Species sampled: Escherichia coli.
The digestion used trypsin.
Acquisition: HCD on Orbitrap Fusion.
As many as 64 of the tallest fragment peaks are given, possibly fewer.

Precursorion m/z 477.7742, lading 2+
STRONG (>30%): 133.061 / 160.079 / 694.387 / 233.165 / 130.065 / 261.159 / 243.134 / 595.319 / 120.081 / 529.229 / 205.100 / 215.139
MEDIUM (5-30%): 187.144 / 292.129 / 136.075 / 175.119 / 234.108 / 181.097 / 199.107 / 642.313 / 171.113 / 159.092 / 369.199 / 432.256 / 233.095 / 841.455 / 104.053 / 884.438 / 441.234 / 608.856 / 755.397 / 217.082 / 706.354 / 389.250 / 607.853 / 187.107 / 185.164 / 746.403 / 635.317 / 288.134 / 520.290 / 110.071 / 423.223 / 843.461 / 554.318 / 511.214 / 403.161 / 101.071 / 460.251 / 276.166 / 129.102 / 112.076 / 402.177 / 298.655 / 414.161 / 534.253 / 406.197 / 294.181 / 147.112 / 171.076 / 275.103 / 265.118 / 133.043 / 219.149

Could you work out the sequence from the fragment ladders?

The uncharged mass of the precursor at m/z 477.7742 (2+) is 953.534 Da.

For the y series, read from the C-terminus and start from water plus a proton (19.018):
y1 175.119: +156.101 = R
y? 432.256: +257.137 = a mass that would fit E + K, or R + T
y? 595.319: +163.063 = Y
y? 694.387: +99.068 = V
y? 841.455: +147.068 = F
From the last y ion up to MH+: 113.09 = L/I

Result: LFVY{257.137}R, incomplete where a mass is shown. L is written for L/I.

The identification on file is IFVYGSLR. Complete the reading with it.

GSL weighs 257.138, for the gap of 257.137.
Whole peptide: calculated 953.533 Da, measured 953.534.

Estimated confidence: 0.99
Fragment ions: 175.119: y1+, 432.256: y4+, 595.319: y5+, 694.387: y6+, 841.455: y7+, 261.159: b2+, 233.165: a2+, 120.081: Imm-F, 136.075: Imm-Y